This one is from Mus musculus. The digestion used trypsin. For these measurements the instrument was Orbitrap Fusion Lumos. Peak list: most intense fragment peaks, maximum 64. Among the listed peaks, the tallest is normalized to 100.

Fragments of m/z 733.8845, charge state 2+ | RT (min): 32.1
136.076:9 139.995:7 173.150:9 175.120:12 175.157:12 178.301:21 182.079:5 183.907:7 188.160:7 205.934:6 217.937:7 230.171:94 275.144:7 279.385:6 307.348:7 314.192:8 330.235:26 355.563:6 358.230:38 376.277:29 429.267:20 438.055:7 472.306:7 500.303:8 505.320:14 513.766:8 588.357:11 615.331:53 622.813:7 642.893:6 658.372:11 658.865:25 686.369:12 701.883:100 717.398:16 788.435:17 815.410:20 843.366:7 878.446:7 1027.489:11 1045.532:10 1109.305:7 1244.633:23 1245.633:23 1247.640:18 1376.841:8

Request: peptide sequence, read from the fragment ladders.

Precursor m/z = 733.8845, charge = 2+, neutral mass = 1465.754 Da.

b fragments, read from the N-terminus, starting with one proton (1.007):
b1 358.230: +357.223 = Q with the terminal +229.16
b2 429.267: +71.037 = A
b3 500.303: +71.036 = A
b4 615.331: +115.028 = D
b5 686.369: +71.038 = A
b6 815.410: +129.041 = E
Last b ion to MH+ minus water: 633.34 = a gap, not read here

Result: [+229.1629]-QAADAE(633.34 Da), incomplete where a mass is shown.

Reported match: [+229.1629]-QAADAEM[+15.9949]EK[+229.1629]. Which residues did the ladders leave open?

633.34: M[+15.9949]EK[+229.1629], 633.336 by calculation
The whole peptide comes to 1465.749 Da, against 1465.754 measured.

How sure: 99%
Peak annotations: 230.171 is tag ion, 330.235 is a1, 358.230 is b1, 376.277 is y1, 429.267 is b2, 472.306 is a3, 500.303 is b3, 505.320 is y2, 588.357 is y3-CH4SO, 615.331 is b4, 658.372 is a5, 686.369 is b5, 701.883 is precursor-CH4SO²⁺, 717.398 is y4-CH4SO, 788.435 is y5-CH4SO, 815.410 is b6, 1027.489 is b8-CH4SO, 1045.532 is y8-CH4SO